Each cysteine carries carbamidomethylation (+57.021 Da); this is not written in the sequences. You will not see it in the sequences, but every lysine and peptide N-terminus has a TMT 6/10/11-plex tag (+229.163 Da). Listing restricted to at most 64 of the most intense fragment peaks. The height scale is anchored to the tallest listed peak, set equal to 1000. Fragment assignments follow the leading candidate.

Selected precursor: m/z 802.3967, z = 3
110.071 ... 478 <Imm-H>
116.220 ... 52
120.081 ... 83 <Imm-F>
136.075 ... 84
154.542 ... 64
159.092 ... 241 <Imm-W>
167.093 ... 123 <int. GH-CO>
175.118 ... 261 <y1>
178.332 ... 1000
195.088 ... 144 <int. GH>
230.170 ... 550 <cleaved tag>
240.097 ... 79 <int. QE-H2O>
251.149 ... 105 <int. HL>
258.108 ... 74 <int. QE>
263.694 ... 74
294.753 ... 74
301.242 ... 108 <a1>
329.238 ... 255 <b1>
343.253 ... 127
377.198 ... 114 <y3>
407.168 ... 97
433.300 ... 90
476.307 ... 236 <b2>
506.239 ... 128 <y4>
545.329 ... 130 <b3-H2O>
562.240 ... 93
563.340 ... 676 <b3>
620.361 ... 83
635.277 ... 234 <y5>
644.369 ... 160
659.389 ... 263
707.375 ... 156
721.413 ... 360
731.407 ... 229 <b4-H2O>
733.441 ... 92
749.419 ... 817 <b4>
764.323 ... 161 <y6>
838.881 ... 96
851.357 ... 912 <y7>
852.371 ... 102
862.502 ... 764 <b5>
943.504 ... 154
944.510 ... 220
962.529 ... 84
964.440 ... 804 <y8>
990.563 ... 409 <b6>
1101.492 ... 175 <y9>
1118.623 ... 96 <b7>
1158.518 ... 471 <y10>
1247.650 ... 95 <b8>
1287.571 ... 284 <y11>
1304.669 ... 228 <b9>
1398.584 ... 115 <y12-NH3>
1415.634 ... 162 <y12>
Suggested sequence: VFSWLQQEGHLSEEEMAR
Posterior probability: 0.99
Formula: C103[13C]4H162N27[15N]O33S | Monoisotopic mass: 2404.1684 Da | Error: -0.1 ppm | Explained intensity: 73% | Bonds covered: 16 of 17 | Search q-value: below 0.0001 | Source protein: Trifunctional purine biosynthetic protein adenosine-3 (GART, P22102) | Protein's organism: Homo sapiens | Precursor neutral mass: 2404.168 Da

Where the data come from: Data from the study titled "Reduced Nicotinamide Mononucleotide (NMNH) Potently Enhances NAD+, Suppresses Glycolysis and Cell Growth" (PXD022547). Sample from Homo sapiens. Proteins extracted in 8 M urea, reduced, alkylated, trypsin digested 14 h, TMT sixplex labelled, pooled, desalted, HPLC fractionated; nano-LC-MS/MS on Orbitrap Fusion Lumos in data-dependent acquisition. Recorded for this sample: material: cultured cells. The protease used was trypsin. The instrument was Orbitrap Fusion Lumos, and the fragmentation method was HCD.